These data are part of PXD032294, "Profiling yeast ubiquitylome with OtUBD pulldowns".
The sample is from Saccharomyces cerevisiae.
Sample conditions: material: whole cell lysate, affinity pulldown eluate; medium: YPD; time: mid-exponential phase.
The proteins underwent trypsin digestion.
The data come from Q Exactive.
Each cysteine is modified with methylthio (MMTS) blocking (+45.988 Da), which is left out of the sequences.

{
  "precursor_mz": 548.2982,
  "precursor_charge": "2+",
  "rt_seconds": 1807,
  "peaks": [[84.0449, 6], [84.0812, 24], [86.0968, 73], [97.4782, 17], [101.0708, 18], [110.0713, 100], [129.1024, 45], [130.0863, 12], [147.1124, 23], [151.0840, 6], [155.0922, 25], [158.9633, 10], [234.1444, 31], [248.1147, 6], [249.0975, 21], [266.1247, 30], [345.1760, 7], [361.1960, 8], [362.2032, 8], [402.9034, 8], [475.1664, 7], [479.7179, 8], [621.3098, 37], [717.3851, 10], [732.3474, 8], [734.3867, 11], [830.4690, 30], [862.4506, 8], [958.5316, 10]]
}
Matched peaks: 147.1124 [y1]; 234.1444 [y2]; 362.2032 [y3]; 717.3851 [y6]; 830.4690 [y7]; 958.5316 [y8]; 266.1247 [b2]; 621.3098 [b5]; 734.3867 [b6]; 862.4506 [b7]; 129.1024 [y1-H2O]; 130.0863 [y1-NH3]; 345.1760 [y3-NH3]; 248.1147 [b2-H2O]; 249.0975 [b2-NH3]; 361.1960 [b3-H2O]; 84.0449 [imm Q-NH3]; 84.0812 [imm K-NH3]; 86.0968 [imm L/I]; 101.0708 [imm Q]; 110.0713 [imm H]
Candidates:
1. HQLNQIQSK (0.99)
Mods: none
Chemical formula: C46H78N16O15
Bond coverage: 7 of 8
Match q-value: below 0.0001
Species: Saccharomyces cerevisiae
Order taken from the database: N4-Q5